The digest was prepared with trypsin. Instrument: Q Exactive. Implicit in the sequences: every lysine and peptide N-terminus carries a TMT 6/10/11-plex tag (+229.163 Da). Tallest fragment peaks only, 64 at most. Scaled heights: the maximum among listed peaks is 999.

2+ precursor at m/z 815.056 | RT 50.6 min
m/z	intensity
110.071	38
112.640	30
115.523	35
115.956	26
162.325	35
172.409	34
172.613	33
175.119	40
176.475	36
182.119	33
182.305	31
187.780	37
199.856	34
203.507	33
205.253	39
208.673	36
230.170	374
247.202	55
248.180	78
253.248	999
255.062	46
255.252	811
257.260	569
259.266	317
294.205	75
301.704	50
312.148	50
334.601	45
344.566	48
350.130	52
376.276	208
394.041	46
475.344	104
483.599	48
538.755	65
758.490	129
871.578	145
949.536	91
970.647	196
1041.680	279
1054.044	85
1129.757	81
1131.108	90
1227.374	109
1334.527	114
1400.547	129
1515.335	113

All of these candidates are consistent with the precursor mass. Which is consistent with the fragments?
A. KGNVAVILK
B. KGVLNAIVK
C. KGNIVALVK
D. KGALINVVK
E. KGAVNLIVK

Answer C: KGNIVALVK. Looking at matched b and y ions, we get 2 for A, 4 for B, 6 for C, 2 for D and 3 for E.

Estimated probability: 98%
Explained peaks:
intact tag	230.170
y1	376.276
y2	475.344
b3	758.490
b4	871.578
b5	970.647
b6	1041.680